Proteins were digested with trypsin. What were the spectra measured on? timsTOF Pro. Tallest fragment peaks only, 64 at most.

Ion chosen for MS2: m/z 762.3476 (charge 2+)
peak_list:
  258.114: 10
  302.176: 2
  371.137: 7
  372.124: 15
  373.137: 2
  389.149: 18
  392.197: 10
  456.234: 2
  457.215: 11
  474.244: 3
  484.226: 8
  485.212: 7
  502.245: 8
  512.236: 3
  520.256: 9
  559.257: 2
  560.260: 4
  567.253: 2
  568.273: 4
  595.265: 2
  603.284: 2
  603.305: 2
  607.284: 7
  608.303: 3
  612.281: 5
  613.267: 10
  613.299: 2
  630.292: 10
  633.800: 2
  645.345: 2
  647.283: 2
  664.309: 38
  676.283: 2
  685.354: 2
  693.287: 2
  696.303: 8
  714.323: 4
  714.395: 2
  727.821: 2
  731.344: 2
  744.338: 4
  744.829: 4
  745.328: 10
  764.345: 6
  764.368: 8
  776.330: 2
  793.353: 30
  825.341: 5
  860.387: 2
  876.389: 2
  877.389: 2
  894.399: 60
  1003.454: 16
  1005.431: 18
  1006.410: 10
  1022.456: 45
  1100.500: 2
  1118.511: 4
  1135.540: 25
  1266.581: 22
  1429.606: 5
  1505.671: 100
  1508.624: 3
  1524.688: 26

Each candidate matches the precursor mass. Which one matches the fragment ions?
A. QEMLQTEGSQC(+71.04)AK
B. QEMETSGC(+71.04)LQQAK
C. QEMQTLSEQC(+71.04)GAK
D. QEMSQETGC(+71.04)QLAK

A fits best.

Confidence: 99%
Fragment assignments: y3 at 392.197; y4 at 520.256; y5 at 607.284; y6 at 664.309; y7 at 793.353; y8 at 894.399; y9 at 1022.456; y10 at 1135.540; y10++ at 568.273; y11 at 1266.581; y11++ at 633.800; b3 at 389.149; b5 at 630.292; b6 at 731.344; b7 at 860.387; y4-H2O at 502.245; y6-NH3 at 647.283; y7-NH3 at 776.330; y8-H2O at 876.389; y9-NH3 at 1005.431; y10-NH3 at 1118.511; b3-H2O at 371.137; b3-NH3 at 372.124; b4-H2O at 484.226; b4-NH3 at 485.212; b5-H2O at 612.281; b5-NH3 at 613.267